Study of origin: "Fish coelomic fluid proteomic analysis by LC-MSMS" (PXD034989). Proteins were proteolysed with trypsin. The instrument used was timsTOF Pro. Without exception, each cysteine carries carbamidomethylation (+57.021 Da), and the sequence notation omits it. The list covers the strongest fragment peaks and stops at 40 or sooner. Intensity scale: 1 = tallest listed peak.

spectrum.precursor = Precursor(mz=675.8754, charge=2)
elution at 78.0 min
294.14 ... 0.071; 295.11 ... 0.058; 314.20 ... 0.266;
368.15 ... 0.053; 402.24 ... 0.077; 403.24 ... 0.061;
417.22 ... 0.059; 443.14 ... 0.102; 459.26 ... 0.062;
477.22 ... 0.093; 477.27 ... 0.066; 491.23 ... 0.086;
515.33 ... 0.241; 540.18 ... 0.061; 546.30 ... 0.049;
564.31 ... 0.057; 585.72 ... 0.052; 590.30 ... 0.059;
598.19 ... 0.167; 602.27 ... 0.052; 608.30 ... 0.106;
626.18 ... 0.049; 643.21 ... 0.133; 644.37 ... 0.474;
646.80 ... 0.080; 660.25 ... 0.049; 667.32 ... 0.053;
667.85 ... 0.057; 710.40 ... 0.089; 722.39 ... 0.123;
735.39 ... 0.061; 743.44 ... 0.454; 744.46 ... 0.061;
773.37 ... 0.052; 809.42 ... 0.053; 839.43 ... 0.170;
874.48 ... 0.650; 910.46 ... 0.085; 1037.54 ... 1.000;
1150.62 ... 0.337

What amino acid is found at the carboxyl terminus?
R = arginine.

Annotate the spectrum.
{"y3 +LNR": 402.24, "y4 +I": 515.33, "y5 +E": 644.37, "y6 +V": 743.44, "y7 +M": 874.48, "y8 +Y": 1037.54, "y9 +I": 1150.62, "b3 +TVI": 314.20, "b4 +Y": 477.27, "b5 +M": 608.30, "b4-H2O": 459.26, "b5-H2O": 590.30, "int(YM)": 295.11}

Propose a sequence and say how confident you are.
TVIYMVEILNR
Estimated confidence: almost certain

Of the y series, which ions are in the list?
y3, y4, y5, y6, y7, y8 and y9.